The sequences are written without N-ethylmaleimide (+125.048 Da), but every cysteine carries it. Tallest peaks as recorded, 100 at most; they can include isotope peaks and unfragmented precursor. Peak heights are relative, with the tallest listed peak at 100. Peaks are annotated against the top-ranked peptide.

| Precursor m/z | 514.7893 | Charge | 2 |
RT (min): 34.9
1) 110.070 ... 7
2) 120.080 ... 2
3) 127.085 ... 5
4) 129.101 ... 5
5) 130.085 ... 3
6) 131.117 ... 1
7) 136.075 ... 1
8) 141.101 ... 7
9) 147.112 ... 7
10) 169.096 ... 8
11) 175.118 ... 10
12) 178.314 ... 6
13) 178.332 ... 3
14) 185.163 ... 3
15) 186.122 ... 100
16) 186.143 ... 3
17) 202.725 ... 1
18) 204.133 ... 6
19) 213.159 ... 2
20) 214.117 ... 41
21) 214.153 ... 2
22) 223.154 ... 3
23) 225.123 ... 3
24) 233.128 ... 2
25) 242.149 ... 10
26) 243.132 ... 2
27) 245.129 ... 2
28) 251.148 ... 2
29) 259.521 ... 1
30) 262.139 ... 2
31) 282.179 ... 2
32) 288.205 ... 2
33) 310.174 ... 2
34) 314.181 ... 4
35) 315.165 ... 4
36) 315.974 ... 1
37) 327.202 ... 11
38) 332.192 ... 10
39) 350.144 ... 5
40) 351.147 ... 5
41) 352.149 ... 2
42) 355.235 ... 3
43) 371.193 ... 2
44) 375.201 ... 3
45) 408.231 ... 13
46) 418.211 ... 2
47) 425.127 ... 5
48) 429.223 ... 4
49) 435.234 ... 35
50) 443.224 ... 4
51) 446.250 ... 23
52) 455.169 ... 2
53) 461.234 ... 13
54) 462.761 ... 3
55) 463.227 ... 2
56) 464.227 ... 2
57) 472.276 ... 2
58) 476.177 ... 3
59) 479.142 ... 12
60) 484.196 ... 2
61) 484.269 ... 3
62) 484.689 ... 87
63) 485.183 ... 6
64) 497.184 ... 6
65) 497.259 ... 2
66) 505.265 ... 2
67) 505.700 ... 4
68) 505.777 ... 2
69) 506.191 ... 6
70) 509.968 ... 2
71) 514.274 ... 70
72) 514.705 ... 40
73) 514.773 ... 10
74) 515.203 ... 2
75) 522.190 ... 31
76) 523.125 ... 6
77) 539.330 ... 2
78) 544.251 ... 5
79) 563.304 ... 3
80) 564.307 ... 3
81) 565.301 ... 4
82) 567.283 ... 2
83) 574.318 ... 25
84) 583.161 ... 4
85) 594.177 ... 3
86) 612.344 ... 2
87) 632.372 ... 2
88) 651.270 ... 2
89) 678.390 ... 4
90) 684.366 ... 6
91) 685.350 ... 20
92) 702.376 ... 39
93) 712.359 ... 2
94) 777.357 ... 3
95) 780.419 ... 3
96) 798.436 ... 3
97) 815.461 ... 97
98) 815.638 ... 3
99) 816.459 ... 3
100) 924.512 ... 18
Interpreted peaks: y1 at 147.112 | y2 at 204.133 | y3 at 332.192 | y4 at 461.234 | y5 at 574.318 | y6 at 702.376 | y7 at 815.461 | y7++ at 408.231 | b2 at 214.117 | b3 at 327.202 | y1-H2O at 129.101 | y1-NH3 at 130.085 | y3-H2O at 314.181 | y3-NH3 at 315.165 | y4-H2O at 443.224 | y6-H2O at 684.366 | y6-NH3 at 685.350 | y7-NH3 at 798.436 | b3-NH3 at 310.174 | a2 at 186.122 | int. VI-CO at 185.163 | int. VI at 213.159 | int. IQ-CO at 214.153 | int. IE-H2O at 225.123 | int. IQ at 242.149 | int. IE at 243.132 | int. IQI at 355.235 | int. QIE at 371.193 | y7 iso1 at 816.459
Rank 1: NVIQIEQGK [99%]
Modified residues: none
Theoretical neutral mass: 1027.5662 Da
Matched intensity: 46%
Bond coverage: 7 of 8
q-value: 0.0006
Taxon: Rhodotorula toruloides
Residues the ladder does not order: N1-V2

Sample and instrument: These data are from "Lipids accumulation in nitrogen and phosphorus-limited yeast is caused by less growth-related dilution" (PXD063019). Organisms in this study: Yarrowia lipolytica and Rhodotorula toruloides. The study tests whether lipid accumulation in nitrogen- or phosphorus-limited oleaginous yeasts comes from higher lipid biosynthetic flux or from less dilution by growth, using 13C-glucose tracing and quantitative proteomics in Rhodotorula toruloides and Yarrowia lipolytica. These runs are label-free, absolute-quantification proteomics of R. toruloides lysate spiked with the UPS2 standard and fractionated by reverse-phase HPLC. Sample conditions: strain: IFO0880; material: cells; method: label-free data-dependent acquisition, Orbitrap Fusion Lumos. Digestion protease: trypsin. The experiment used HCD for fragmentation.